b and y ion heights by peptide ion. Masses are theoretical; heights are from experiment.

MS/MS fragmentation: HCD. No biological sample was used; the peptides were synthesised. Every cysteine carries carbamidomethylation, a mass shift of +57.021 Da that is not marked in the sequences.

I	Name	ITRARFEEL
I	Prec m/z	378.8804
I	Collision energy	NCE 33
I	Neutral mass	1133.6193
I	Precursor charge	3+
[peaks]
m/z: 132.102; Int: 33.0 (y1)
m/z: 215.139; Int: 4.0 (b2)
m/z: 299.693; Int: 34.0 (b5^2)
m/z: 371.240; Int: 3.0 (b3)
m/z: 373.227; Int: 12.0 (b6^2)
m/z: 437.748; Int: 100.0 (b7^2)
m/z: 502.270; Int: 58.0 (b8^2)
m/z: 511.275; Int: 21.0 (y8^2)
m/z: 598.378; Int: 1.0 (b5)
m/z: 764.394; Int: 1.0 (y6)
END

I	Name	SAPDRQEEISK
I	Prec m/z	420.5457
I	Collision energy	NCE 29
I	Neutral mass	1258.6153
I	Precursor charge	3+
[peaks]
m/z: 147.113; Int: 9.0 (y1)
m/z: 159.076; Int: 19.0 (b2)
m/z: 234.145; Int: 16.0 (y2)
m/z: 347.229; Int: 4.0 (y3)
m/z: 445.241; Int: 8.0 (y7^2)
m/z: 476.271; Int: 3.0 (y4)
m/z: 502.754; Int: 16.0 (y8^2)
m/z: 551.280; Int: 100.0 (y9^2)
m/z: 586.799; Int: 2.0 (y10^2)
END

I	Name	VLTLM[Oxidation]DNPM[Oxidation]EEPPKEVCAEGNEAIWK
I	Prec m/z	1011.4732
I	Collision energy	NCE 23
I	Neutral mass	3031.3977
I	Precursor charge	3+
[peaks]
m/z: 213.160; Int: 40.0 (b2)
m/z: 314.207; Int: 40.0 (b3)
m/z: 333.192; Int: 20.0 (y2)
m/z: 864.425; Int: 100.0 (y15^2)
m/z: 1115.511; Int: 40.0 (y19^2)
m/z: 1305.570; Int: 20.0 (b11)
END